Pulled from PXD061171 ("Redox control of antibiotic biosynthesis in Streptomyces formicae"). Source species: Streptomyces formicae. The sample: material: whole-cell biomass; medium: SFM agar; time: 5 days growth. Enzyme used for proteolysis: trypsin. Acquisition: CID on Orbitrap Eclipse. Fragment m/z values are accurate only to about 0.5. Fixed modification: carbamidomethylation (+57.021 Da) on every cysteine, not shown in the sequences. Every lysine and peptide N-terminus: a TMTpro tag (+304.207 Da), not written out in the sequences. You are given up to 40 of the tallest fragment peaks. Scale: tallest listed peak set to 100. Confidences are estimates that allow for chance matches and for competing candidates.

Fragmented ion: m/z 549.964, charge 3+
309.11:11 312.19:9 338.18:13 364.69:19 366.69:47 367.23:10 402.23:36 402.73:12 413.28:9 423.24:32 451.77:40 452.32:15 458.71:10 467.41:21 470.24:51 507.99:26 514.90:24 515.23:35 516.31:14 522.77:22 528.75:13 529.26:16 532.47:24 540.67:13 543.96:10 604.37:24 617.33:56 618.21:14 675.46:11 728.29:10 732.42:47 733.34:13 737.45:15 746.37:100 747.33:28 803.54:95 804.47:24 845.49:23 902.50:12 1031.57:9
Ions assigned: 746.37 -> y6 | 803.54 -> b6 | 617.33 -> y5 | 470.24 -> y4 | 366.69 -> b5++ | 732.42 -> b5 | 451.77 -> b7++ | 402.23 -> b6++ | 423.24 -> y7++ | 747.33 -> y6 isotope | 604.37 -> b3 | 804.47 -> b6 isotope | 845.49 -> y7 | 522.77 -> y10++ | 364.69 -> y6-H2O++ | 737.45 -> b12++ | 618.21 -> y5 isotope | 733.34 -> b5 isotope | 902.50 -> b7 | 675.46 -> b4 | 543.96 -> parent-H2O+++ | 458.71 -> y8++ | 413.28 -> y3 | 1031.57 -> b8 | 312.19 -> y2
Candidates:
#1 ALDAGAVEFGTHR	confident, 99%
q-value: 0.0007 | Protein match: Large ribosomal subunit protein bL27 (rpmA, A0A291Q7G5) | Location: 61-73 | Taxon: Streptomyces formicae | Precursor neutral mass: 1646.870 Da | Peptide ends: one end was not made by the enzyme | Residues whose order the peaks leave open: A1-D3